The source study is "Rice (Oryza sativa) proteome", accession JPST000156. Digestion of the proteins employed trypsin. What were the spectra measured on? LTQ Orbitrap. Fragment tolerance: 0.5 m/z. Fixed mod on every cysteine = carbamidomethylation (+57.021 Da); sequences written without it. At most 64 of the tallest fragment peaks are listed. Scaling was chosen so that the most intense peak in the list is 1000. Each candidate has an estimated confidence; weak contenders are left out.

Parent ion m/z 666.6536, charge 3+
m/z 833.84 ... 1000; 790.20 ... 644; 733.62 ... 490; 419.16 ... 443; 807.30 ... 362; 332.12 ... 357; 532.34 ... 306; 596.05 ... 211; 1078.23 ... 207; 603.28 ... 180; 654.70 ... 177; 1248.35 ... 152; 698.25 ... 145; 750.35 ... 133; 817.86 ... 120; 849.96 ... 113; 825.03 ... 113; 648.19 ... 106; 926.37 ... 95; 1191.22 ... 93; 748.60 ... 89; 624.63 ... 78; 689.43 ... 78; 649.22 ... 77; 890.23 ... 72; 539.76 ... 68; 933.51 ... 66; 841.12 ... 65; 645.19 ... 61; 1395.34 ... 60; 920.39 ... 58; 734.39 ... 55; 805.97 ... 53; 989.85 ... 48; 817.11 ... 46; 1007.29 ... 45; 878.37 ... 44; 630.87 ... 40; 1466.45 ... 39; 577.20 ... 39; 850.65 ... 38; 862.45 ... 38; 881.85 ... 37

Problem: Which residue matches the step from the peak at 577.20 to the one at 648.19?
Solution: The residue matching the gap of 70.99 is alanine (A), residue mass 71.04.

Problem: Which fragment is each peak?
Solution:
y3: 332.12
y4: 419.16
y5: 532.34
b10^2: 539.76
b5: 577.20
b11^2: 596.05
y6: 603.28
b12^2: 624.63
b6: 648.19
b13-18^2: 689.43
b13^2: 698.25
b14^2: 733.62
y7: 750.35
b15^2: 790.20
y8: 807.30
b16-18^2: 825.03
b16^2: 833.84
b8: 878.37
y17^2: 890.23
y9: 920.39
b18^2: 926.37
b9: 1007.29
b10: 1078.23
b12: 1248.35
b14: 1466.45

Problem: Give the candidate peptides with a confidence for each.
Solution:
- AFDNEATEEALGFAISNAK	99%

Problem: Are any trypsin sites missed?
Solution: No missed cleavages.

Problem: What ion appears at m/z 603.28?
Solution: The ion y6 accounts for m/z 603.28: the last 6 residues (AISNAK), charge 1+.

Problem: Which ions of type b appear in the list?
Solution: b5, b6, b8, b9, b10, b11, b12, b13, b14, b15, b16 and b18.